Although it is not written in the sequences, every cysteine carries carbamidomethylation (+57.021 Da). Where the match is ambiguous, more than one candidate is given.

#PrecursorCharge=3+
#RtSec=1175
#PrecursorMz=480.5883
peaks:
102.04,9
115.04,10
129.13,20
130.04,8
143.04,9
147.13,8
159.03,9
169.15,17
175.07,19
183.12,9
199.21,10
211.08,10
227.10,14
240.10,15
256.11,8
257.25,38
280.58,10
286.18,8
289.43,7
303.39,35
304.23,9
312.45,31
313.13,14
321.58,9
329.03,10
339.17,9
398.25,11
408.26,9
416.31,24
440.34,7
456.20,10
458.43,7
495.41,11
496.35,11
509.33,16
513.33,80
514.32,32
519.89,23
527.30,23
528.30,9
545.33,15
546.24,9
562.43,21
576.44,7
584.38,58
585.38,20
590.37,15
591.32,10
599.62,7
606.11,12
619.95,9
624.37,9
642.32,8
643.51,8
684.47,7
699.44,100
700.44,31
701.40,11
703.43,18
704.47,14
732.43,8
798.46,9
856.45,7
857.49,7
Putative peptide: EKASEPVDAPIQR, 0.99
Chemical formula: C61H102N18O22; Monoisotopic mass: 1438.7416 Da; Error: +1.0 ppm; Bonds covered: 7 of 12; Species: Toxoplasma gondii; Residues whose order the peaks leave open: E1-E5, P10-I11
Fragment ions:
y1 175.07
y2 303.39
y4 513.33
y4^2 257.25
y5 584.38
y6 699.44
y7 798.46
b5 545.33
b6 642.32
b8 856.45
y2-NH3 286.18
b5-H2O 527.30
a1 102.04
b4-H2O or y3-H2O 398.25
y3 or b4 416.31
b6-H2O or b12-H2O^2 624.37
y4 13C 514.32
y5 13C 585.38
y6 13C 700.44

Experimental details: Biological source: Toxoplasma gondii. Protein digestion was performed with trypsin. Instrument = Orbitrap Eclipse. The fragment scans are low resolution (about ±0.5 m/z).